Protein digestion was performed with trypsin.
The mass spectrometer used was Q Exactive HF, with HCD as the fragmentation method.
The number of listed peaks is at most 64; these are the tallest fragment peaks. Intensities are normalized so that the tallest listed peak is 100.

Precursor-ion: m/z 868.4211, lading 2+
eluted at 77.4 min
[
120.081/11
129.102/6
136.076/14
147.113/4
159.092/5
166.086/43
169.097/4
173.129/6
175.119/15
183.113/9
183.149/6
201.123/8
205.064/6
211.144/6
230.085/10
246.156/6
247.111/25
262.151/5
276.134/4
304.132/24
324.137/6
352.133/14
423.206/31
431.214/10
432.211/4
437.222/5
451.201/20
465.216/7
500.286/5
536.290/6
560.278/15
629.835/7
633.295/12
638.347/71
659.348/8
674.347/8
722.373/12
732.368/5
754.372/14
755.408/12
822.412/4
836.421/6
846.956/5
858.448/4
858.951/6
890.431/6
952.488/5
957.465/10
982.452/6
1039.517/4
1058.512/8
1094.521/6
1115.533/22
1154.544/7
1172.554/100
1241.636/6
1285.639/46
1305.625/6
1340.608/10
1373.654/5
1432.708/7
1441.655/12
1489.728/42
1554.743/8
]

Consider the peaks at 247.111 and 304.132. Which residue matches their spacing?
The observed gap, 57.021, agrees with the residue mass of glycine (G), 57.021.

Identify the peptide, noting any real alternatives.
{"VM[Oxidation]GFIGGTSDRPAPISD": "near certain, 99%"}

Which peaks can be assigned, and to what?
y4 = 431.21; y7 = 755.41; y9 = 957.47; y10 = 1058.51; y11 = 1115.53; y12 = 1172.55; y13 = 1285.64; y14 = 1432.71; y15 = 1489.73; b2 = 247.11; b3 = 304.13; b4 = 451.20; b13 = 1305.63; y12-H2O = 1154.54; b2-CH4SO = 183.11; b5-CH4SO = 500.29; b13-CH4SO = 1241.64; a3 = 276.13; a4 = 423.21; prec-CH4SO++ = 836.42; internal-PA = 169.10; internal-IS-CO = 173.13; internal-PI-CO = 183.15; internal-IS = 201.12; internal-M[Oxidation]G = 205.06; internal-PI = 211.14; internal-M[Oxidation]GF = 352.13; internal-M[Oxidation]GFI = 465.22; immonium F = 120.08

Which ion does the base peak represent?
The signal at m/z 1172.554 is annotated y12: the last 12 residues (GGTSDRPAPISD), charge 1+.

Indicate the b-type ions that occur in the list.
b2, b3, b4 and b13.